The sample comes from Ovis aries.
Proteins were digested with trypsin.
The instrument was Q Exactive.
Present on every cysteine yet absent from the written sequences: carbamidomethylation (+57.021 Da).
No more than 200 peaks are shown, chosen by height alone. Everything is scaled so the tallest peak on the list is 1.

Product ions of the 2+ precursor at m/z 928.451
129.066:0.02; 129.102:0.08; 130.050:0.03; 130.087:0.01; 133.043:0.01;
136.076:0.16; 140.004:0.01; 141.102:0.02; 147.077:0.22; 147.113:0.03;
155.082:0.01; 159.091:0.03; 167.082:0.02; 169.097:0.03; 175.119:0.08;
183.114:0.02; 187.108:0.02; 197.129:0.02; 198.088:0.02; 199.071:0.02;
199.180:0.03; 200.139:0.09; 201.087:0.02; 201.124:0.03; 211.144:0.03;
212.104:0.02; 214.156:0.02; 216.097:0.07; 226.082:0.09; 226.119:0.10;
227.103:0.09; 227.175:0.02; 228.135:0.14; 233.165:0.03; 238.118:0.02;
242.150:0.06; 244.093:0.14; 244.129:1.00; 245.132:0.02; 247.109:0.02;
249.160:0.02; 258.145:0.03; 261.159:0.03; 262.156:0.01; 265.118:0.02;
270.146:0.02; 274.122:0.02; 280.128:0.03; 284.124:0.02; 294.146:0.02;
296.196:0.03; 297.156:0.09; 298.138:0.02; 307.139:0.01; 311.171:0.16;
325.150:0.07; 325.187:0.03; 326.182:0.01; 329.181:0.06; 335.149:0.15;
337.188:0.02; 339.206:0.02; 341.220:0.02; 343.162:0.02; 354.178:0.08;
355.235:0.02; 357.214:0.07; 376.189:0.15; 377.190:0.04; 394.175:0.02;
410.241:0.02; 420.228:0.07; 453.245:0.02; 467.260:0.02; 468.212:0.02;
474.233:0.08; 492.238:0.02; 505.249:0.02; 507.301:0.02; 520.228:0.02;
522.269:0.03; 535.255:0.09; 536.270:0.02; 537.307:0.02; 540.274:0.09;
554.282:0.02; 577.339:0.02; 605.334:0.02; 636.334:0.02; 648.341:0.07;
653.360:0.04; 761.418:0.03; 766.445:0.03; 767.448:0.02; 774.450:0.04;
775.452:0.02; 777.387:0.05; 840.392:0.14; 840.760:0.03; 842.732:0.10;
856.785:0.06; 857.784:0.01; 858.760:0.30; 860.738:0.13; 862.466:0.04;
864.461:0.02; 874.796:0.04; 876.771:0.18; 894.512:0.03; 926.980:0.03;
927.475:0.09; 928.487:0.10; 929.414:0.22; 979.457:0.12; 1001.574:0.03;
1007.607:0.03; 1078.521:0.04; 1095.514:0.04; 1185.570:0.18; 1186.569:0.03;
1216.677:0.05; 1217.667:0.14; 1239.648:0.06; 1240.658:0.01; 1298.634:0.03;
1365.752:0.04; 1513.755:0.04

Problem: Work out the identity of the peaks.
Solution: 147.113 [y1]; 420.228 [y3]; 535.255 [y4]; 648.341 [y5]; 761.418 [y6]; 862.466 [y7]; 1185.570 [y9]; 1298.634 [y10]; 1513.755 [y12]; 244.093 [b2]; 343.162 [b3]; 129.102 [y1-18]; 130.087 [y1-17]; 226.082 [b2-18]; 325.150 [b3-18]; 216.097 [a2]; 133.043 [imm C(cam)]; 136.076 [imm Y]; 1186.569 [y9+i]

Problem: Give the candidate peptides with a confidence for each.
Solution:
1. ENVSQIYCTLLDCLK | near certain

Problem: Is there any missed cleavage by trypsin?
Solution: There are none.

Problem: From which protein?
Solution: Tubulin folding cofactor D (TBCD, A0AC11BDQ2), residues 864 to 878 (shared; other genes: 1).